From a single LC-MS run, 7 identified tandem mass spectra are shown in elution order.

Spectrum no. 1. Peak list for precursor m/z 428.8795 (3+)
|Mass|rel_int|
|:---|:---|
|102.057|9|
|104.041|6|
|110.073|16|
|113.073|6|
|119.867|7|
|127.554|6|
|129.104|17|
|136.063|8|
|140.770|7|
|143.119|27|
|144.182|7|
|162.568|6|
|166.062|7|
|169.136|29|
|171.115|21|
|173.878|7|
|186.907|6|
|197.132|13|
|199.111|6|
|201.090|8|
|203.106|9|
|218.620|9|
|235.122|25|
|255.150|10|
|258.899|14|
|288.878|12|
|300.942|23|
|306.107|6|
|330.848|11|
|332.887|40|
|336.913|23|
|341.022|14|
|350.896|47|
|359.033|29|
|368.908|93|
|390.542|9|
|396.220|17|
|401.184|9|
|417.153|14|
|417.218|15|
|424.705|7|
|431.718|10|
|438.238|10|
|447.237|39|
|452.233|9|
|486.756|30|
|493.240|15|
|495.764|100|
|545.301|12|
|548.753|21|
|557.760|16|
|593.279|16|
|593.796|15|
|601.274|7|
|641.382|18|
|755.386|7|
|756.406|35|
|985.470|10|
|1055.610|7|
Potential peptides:
* VAETEEENKHV (confidence 90%)
Molecular formula: C53H85N15O22; Calculated mass: 1283.5994 Da; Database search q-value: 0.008
Peak annotations: 102.057 (imm. E) | 110.073 (imm. H) | 143.119 (a2) | 171.115 (b2) | 255.150 (y2) | 493.240 (y8++) | 548.753 (y9-H2O++) | 557.760 (y9++) | 593.279 (y10++) | 755.386 (y6) | 985.470 (y8)

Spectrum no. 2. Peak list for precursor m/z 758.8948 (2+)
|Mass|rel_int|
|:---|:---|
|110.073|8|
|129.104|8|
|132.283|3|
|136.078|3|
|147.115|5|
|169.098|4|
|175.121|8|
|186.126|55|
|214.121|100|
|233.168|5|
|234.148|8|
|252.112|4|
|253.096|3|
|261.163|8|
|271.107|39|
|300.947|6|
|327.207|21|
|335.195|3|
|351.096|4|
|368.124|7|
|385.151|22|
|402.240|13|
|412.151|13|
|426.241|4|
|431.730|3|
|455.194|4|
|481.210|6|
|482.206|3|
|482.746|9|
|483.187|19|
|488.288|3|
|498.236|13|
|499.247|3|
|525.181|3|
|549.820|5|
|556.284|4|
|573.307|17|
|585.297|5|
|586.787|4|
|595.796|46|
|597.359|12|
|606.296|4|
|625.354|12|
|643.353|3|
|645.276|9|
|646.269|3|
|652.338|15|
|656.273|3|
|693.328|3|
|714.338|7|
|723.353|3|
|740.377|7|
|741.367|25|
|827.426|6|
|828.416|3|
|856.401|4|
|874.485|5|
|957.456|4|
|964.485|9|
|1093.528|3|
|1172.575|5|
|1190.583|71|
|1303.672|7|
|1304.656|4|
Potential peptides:
* NVIPEHLESYTSK (confidence 99%)
Molecular formula: C67H105N17O23; Calculated mass: 1515.7569 Da; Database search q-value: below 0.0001
Peak annotations: 110.073 (imm. H) | 129.104 (y1-H2O) | 136.078 (imm. Y) | 147.115 (y1) | 186.126 (a2) | 214.121 (b2) | 234.148 (y2) | 327.207 (b3) | 335.195 (y3) | 482.746 (y8++) | 585.297 (y5) | 586.787 (y10-H2O++) | 595.796 (y10++) | 606.296 (internal PEHLE) | 652.338 (y11++) | 693.328 (internal PEHLES) | 714.338 (y6) | 827.426 (y7) | 964.485 (y8) | 1093.528 (y9) | 1172.575 (y10-H2O) | 1190.583 (y10) | 1303.672 (y11)

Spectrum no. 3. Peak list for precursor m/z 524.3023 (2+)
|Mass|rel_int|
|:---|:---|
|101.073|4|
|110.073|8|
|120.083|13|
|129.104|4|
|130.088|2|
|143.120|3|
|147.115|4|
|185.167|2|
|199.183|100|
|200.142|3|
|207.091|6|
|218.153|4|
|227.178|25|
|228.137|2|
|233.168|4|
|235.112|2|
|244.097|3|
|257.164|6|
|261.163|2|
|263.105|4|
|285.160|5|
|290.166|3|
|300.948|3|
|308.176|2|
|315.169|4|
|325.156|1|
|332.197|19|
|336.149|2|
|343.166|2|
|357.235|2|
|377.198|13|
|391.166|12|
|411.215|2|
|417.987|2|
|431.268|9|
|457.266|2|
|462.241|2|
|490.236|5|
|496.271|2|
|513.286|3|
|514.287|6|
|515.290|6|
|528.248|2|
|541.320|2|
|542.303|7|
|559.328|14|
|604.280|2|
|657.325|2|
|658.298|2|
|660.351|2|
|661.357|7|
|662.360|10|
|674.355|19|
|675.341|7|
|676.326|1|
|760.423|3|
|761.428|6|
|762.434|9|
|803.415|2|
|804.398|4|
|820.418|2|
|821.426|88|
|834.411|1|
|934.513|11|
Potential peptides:
* IIFDQVNAK (confidence 99%)
Molecular formula: C48H78N12O14; Calculated mass: 1046.5760 Da; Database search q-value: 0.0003
Peak annotations: 101.073 (imm. Q) | 120.083 (imm. F) | 129.104 (y1-H2O) | 130.088 (y1-NH3) | 147.115 (y1) | 199.183 (a2) | 200.142 (y2-H2O) | 218.153 (y2) | 227.178 (b2) | 228.137 (internal QV) | 233.168 (internal IF-CO) | 235.112 (internal FD-CO) | 244.097 (internal DQ) | 261.163 (internal IF) | 263.105 (internal FD) | 285.160 (internal VNA) | 315.169 (y3-NH3) | 332.197 (y3) | 343.166 (internal DQV) | 391.166 (internal FDQ) | 411.215 (y7++) | 431.268 (y4) | 490.236 (internal FDQV) | 542.303 (y5-NH3) | 559.328 (y5) | 657.325 (y6-NH3) | 674.355 (y6) | 803.415 (y7-H2O) | 804.398 (y7-NH3) | 821.426 (y7) | 934.513 (y8)

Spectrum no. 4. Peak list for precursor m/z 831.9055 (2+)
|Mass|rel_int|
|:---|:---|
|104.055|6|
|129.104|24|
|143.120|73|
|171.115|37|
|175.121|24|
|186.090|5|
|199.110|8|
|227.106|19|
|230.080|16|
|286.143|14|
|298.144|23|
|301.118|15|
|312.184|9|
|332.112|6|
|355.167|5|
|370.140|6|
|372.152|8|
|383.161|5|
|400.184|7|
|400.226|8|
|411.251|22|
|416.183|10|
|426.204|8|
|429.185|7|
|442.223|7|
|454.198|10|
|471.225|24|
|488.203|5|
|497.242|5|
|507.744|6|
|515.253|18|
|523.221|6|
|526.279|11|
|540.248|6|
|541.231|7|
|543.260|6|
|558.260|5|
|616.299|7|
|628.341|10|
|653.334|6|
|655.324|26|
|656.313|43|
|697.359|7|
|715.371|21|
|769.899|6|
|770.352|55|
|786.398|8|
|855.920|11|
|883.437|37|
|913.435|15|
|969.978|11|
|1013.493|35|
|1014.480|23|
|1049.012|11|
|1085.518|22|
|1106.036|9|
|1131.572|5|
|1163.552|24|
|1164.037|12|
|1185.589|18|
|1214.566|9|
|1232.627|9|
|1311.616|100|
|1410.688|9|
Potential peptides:
* ESDVTNTELAEIGER (confidence 90%)
Molecular formula: C67H111N19O30; Calculated mass: 1661.7744 Da; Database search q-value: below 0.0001
Peak annotations: 175.121 (y1) | 332.112 (b3) | 1131.572 (y10) | 1232.627 (y11)

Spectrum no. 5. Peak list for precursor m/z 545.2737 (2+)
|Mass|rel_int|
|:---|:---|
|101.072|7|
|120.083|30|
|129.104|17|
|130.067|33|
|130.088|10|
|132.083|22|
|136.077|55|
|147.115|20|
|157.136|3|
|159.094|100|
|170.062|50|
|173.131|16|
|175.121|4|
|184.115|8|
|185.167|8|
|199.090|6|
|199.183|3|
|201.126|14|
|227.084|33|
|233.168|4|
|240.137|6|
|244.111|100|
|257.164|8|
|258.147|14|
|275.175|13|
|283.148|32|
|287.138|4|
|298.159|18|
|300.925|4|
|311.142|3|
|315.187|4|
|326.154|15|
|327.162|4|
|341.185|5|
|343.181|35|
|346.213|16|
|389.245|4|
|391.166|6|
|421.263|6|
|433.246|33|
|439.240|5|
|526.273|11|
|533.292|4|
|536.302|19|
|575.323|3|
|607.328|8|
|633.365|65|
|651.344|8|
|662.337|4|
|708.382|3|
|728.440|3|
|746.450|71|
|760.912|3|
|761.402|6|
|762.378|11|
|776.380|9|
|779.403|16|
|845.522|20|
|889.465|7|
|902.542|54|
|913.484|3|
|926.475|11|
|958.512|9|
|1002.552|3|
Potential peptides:
* YFQDFLEK (confidence 99%)
Molecular formula: C53H72N10O15; Calculated mass: 1088.5179 Da; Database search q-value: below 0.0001
Peak annotations: 101.072 (imm. Q) | 120.083 (imm. F) | 129.104 (y1-H2O) | 130.088 (y1-NH3) | 136.077 (imm. Y) | 147.115 (y1) | 258.147 (y2-H2O) | 283.148 (a2) | 311.142 (b2) | 389.245 (y3) | 391.166 (internal FQD) | 651.344 (y5) | 762.378 (y6-NH3) | 779.403 (y6) | 926.475 (y7)
Likely interfering peptide: WGVISLSAQK, charge 2, m/z 544.82; its peaks: 244.111 (b2) | 275.175 (y2) | 343.181 (b3) | 346.213 (y3) | 433.246 (y4) | 633.365 (y6) | 746.450 (y7) | 845.522 (y8) | 902.542 (y9)

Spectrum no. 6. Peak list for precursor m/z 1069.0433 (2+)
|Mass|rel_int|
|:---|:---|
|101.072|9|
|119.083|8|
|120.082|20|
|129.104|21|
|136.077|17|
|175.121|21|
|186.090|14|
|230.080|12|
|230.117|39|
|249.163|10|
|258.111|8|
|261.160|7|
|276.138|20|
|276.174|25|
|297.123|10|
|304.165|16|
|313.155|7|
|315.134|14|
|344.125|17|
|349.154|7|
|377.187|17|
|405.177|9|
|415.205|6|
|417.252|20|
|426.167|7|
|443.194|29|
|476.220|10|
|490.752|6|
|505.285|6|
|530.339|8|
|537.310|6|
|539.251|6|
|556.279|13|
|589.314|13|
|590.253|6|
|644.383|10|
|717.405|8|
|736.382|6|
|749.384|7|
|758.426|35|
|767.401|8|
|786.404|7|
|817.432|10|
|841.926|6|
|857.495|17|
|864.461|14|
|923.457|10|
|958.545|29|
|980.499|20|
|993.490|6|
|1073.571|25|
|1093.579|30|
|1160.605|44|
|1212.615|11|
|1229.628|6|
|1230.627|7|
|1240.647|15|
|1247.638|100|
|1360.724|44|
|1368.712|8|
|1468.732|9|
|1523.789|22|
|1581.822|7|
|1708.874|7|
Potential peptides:
* DNNVLIQQTMNVTEYLNK (confidence 99%)
Molecular formula: C91H149N25O32S; Calculated mass: 2136.0521 Da; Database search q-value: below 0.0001
Peak annotations: 101.072 (imm. Q) | 129.104 (y1-H2O) | 136.077 (imm. Y) | 230.080 (b2) | 261.160 (y2) | 344.125 (b3) | 426.167 (b4-NH3) | 443.194 (b4) | 537.310 (y4) | 539.251 (b5-NH3) | 556.279 (b5) | 767.401 (y6) | 1212.615 (y10) | 1468.732 (y12) | 1581.822 (y13)

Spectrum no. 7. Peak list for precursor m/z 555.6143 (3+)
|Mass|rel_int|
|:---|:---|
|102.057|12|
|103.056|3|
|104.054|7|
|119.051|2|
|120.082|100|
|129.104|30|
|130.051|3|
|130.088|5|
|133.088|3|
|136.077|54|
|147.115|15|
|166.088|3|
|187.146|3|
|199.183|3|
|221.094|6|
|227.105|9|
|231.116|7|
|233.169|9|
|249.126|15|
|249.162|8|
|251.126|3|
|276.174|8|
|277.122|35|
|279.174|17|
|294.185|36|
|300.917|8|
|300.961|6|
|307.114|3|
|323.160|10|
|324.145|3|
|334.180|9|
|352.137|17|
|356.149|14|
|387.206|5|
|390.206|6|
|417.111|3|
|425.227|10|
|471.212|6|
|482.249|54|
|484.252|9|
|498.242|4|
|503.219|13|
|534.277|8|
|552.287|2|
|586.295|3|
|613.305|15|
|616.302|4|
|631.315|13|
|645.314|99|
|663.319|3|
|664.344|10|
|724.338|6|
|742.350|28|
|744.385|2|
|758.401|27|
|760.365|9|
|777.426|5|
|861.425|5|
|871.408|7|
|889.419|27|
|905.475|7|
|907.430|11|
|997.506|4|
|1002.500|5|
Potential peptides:
* EFKPEEFIYGMFK (confidence 99%)
Molecular formula: C81H113N15O21S; Calculated mass: 1663.7956 Da; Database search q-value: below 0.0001
Peak annotations: 102.057 (a1) | 104.054 (imm. M) | 120.082 (imm. F) | 129.104 (y1-H2O) | 130.088 (y1-NH3) | 136.077 (imm. Y) | 147.115 (y1) | 221.094 (internal YG) | 227.105 (internal PE) | 249.126 (a2) | 276.174 (y2-H2O) | 277.122 (b2) | 294.185 (y2) | 323.160 (y5++) | 334.180 (internal IYG) | 352.137 (internal YGM) | 356.149 (internal PEE) | 387.206 (b3-H2O) | 390.206 (internal EFI) | 425.227 (y3) | 482.249 (y4) | 503.219 (internal PEEF) | 613.305 (b5-H2O) | 616.302 (internal PEEFI) | 631.315 (b5) | 645.314 (y5) | 742.350 (b6-H2O) | 758.401 (y6) | 760.365 (b6) | 889.419 (b7-H2O) | 905.475 (y7) | 907.430 (b7) | 1002.500 (b8-H2O)

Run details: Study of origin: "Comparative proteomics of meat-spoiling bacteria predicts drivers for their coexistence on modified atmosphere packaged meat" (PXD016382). Experimental condition: material: bacterial cells; medium: meat simulation medium; time: exponential growth phase. enzyme=trypsin. Mass spectrometer: Q Exactive HF-X. Fragmentation method: HCD.